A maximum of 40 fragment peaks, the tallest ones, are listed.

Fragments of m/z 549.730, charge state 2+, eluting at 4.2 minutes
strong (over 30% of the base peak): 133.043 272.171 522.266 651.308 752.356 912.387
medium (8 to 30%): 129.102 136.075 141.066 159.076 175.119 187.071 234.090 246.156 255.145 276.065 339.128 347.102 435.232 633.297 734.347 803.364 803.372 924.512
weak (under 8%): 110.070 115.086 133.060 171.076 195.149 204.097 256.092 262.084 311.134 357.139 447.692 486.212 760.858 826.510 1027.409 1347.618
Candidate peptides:
#1 ADC(cam)TESYPR (confidence 0.99)
Modifications: carbamidomethylation on C3
Molecular formula: C44H67N13O18S
Intensity explained: 78%
Backbone bonds with an ion: 8 of 8
Explained peaks:
752.356,y6
651.308,y5
522.266,y4
912.387,y7
133.043,immonium C(cam)
272.171,y2
187.071,b2
435.232,y3
159.076,a2
255.145,y2-NH3
734.347,y6-H2O
347.102,b3
175.119,y1
276.065,internal DC(cam)
633.297,y5-H2O
136.075,immonium Y
234.090,internal C(cam)T-CO
447.692,y7-H2O++
262.084,internal C(cam)T
1027.409,y8

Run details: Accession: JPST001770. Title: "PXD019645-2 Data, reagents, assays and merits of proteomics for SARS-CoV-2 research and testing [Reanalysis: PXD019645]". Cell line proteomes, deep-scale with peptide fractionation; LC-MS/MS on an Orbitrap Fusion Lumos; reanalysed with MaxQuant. Proteins were cut into peptides with trypsin. The spectra were recorded on Orbitrap Fusion Lumos.